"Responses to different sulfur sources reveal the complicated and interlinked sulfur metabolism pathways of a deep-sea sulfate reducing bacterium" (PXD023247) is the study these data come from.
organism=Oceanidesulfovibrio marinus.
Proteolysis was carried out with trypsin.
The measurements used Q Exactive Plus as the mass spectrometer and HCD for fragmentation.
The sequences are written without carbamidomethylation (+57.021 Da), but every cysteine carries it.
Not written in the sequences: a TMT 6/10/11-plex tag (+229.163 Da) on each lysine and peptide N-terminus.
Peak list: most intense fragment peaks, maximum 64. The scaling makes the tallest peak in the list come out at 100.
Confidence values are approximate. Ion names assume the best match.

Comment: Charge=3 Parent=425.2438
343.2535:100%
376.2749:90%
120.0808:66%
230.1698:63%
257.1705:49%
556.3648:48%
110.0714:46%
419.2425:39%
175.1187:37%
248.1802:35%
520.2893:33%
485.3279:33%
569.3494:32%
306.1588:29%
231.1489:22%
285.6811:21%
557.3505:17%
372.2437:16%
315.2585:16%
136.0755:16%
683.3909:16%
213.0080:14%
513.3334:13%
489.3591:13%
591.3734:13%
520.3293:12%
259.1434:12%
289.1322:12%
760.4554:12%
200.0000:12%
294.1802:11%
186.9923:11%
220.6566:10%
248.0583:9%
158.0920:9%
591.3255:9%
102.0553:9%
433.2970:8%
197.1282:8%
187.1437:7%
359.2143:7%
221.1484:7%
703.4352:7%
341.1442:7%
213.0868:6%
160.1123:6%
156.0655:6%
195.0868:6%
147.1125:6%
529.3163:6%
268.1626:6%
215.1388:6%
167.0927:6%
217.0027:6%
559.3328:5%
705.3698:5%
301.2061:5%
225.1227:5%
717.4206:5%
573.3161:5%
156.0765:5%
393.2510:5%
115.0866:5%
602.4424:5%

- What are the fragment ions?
  343.2535,b1
230.1698,cleaved tag
419.2425,y3
175.1187,y1
520.2893,y4
569.3494,b3
306.1588,y2
315.2585,a1
683.3909,b4
289.1322,y2-NH3
158.0920,y1-NH3
591.3255,y5
102.0553,imm(E)
341.1442,int. PEN
705.3698,y6
573.3161,y5-H2O

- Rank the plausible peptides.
  * IPENATIMR - secure, 99%

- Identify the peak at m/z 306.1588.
  At m/z 306.1588: y2, corresponding to the last 2 residues (MR), charge 1+.

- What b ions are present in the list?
  b1, b3 and b4.

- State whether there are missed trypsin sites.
  Missed cleavages: none.

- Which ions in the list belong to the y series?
  y1, y2, y3, y4, y5 and y6.